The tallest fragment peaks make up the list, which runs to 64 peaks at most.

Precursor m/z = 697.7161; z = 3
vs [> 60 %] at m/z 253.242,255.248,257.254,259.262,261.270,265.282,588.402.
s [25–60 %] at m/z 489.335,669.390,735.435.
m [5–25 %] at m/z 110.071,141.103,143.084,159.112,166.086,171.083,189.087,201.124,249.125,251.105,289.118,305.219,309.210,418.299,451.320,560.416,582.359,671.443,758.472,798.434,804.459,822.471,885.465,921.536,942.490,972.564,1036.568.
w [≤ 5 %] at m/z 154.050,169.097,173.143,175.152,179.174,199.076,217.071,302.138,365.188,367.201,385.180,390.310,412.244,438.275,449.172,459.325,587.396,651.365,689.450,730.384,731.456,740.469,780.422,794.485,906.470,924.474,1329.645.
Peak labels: y1 (451.320); y2 (582.359); y3 (669.390); y4 (798.434); y5 (885.465); y6 (942.490); b1 (418.299); b2 (489.335); b3 (588.402); b4 (735.435); b5 (822.471); b6 (921.536); b7 (1036.568); y4-H2O (780.422); y6-H2O (924.474); b4-CH4SO (671.443); b5-CH4SO (758.472); b5-H2O (804.459); b7-CH4SO (972.564); a3 (560.416); int. M[Oxidation]SVD (449.172)
Peptide candidates:
- [TMTpro]-LAVM[Oxidation]SVDLGSESMK[TMTpro]	99%
Explained intensity: 35%; Peptide ends: one end was not made by the enzyme; Order taken from the database: none

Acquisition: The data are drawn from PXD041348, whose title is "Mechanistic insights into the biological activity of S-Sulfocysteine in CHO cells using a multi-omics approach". The sample analysed here came from Cricetulus griseus. Experimental condition: run type: fraction series; strain: CHO-K1 GS; material: cells; extract: tryptic peptides, high pH reversed-phase fraction; fraction: fraction 3. Proteolysis was carried out with trypsin. Data were collected on timsTOF Pro.